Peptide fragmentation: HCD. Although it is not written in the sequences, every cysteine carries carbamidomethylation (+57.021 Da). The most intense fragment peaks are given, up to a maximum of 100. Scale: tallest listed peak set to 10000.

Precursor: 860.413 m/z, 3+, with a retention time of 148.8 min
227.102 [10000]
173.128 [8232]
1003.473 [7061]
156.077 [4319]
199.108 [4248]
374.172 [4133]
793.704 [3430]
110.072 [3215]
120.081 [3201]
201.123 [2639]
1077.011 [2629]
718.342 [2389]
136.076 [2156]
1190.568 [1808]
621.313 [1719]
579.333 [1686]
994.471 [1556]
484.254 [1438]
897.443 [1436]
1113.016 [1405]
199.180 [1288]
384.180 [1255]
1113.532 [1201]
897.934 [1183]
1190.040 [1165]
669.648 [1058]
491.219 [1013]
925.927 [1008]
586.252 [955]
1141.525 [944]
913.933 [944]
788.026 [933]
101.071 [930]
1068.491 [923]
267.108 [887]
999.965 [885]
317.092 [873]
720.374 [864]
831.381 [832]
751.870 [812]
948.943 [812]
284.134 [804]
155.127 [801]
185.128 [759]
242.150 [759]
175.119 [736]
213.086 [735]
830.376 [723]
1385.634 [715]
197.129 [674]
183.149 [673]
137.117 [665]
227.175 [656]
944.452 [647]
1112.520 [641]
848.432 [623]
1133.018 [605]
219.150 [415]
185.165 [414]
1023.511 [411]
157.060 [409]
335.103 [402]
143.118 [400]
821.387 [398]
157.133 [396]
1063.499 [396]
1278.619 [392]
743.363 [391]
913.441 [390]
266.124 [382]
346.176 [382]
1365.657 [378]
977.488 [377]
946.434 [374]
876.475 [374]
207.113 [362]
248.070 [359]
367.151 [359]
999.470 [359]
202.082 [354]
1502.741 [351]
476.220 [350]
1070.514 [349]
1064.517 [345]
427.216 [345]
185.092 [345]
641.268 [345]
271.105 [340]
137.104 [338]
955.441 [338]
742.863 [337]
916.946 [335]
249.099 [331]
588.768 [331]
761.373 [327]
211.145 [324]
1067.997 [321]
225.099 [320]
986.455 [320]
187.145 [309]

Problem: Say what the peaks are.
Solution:
156.08: y_1 +H
284.13: y_2 +Q
484.25: y_4 +SL
621.31: y_5 +H
720.37: y_6 +V
848.43: y_7 +Q
977.49: y_8 +E
1278.62: y_11 +SLT
1365.66: y_12 +S
1502.74: y_13 +H
751.87: y_13 2+
897.44: y_16 2+ +SGF
1003.47: y_18 2+ +PD
1077.01: y_19 2+ +F
1141.53: y_20 2+ +E
1190.04: y_21 2+ +P
793.70: y_21 3+
201.12: b_2 +SL
427.22: b_4 +PE
266.12: y_2-H2O
267.11: y_2-NH3
742.86: y_13-H2O 2+
743.36: y_13-NH3 2+
946.43: y_17-NH3 2+
994.47: y_18-H2O 2+
1068.00: y_19-H2O 2+
1068.49: y_19-NH3 2+
1133.02: y_20-NH3 2+
173.13: a_2
183.15: int LP-CO
185.09: int PD-CO
199.11: int PE-CO
211.15: int LP
213.09: int PD
225.10: int HS
227.10: int PE
242.15: int LQ
374.17: int PEF
586.25: int PEFPD
641.27: int PDSGFH
101.07: Imm-Q
110.07: Imm-H
120.08: Imm-F

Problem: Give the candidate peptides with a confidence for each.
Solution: SLPEFPDSGFHSSLTEQVHSLQH
Certainty: 0.99